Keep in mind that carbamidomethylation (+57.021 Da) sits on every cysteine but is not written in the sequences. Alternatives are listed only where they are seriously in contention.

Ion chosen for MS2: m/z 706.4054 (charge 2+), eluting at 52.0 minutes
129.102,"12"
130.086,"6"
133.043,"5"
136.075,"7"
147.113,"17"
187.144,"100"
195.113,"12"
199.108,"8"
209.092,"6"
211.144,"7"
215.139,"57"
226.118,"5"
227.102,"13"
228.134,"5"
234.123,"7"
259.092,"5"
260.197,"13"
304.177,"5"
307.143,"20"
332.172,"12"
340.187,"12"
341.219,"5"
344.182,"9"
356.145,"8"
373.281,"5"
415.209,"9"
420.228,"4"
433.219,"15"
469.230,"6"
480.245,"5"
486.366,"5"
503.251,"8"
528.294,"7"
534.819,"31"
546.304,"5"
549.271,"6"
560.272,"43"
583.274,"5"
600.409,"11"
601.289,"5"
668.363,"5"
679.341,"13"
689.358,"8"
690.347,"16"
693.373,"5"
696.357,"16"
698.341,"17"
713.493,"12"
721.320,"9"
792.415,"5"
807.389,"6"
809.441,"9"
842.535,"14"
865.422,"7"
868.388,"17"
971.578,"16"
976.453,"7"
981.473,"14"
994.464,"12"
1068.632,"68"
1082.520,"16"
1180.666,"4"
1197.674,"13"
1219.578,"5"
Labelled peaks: 147.113: y1 +K, 260.197: y2 +L, 373.281: y3 +I, 486.366: y4 +L, 600.409: y5 +N, 713.493: y6 +L, 842.535: y7 +E, 971.578: y8 +E, 1068.632: y9 +P, 534.819: y9^2, 1197.674: y10 +E, 215.139: b2 +TL, 344.182: b3 +E, 129.102: y1-18, 130.086: y1-17, 187.144: a2, 199.108: int EP-28, 209.092: int EP-18, 227.102: int EP, 228.134: int LN, 259.092: int EE, 340.187: int LEP, 341.219: int LNL, 356.145: int EPE, 469.230: int LEPE, 583.274: int PEELN, 696.357: int PEELNL
First choice: TLEPEELNLILK
Est. probability: 99%
Modifications: none
Formula: C64H110N14O21
Calculated mass: 1410.7970 Da
Error: -0.5 ppm
Share of listed intensity explained: 57%
Cleavages seen: 10 of 11
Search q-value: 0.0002
Source protein: Sulfotransferase 2A1 (SULT2A1, Q06520)
Precursor neutral mass: 1410.796 Da
Residues the ladder does not order: T1-L2

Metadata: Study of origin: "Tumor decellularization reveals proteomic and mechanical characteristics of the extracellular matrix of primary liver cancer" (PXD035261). Source species: Homo sapiens. Digested with trypsin. These are HCD spectra acquired on Orbitrap Fusion Lumos.